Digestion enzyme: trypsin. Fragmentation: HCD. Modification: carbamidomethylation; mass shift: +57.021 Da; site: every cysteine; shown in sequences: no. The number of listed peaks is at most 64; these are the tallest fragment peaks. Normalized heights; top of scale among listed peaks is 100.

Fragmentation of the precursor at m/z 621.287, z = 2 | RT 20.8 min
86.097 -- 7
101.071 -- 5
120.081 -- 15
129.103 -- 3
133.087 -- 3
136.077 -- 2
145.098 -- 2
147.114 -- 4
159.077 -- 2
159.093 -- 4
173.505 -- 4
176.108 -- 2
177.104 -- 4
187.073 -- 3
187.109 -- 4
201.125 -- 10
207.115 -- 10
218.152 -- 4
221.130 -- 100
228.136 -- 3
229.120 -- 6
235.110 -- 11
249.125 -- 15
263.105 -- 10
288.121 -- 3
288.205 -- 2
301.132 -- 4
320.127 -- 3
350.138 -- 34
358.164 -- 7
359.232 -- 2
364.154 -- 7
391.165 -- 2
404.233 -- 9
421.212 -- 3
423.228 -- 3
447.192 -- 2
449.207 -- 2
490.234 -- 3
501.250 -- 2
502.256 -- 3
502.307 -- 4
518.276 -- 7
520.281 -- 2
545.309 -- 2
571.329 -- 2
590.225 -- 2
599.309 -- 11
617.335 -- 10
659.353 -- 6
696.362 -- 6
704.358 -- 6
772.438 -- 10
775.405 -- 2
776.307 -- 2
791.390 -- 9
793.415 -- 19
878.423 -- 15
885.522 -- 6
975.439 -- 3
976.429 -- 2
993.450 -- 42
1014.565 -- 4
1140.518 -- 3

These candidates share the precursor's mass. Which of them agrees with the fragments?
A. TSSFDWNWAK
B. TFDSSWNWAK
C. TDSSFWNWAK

Best fit: B

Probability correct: 99%
Peak labels: 221.130 = a2; 993.450 = y8; 350.138 = internal-FDS; 878.423 = y7; 120.081 = imm. F; 249.125 = b2; 235.110 = internal-FD-CO; 263.105 = internal-FD; 201.125 = y2-NH3; 404.233 = y3; 791.390 = y6; 518.276 = y4; 364.154 = b3; 704.358 = y5; 147.114 = y1; 218.152 = y2; 301.132 = internal-WN; 159.093 = imm. W; 129.103 = y1-H2O; 1140.518 = y9; 975.439 = y8-H2O; 976.429 = y8-NH3; 501.250 = y4-NH3
Apparently also in the isolation window: DLEIINQELR (2+), giving 229.120 = b2; 288.205 = y2; 358.164 = b3; 545.309 = y4; 659.353 = y5; 772.438 = y6; 885.522 = y7; 1014.565 = y8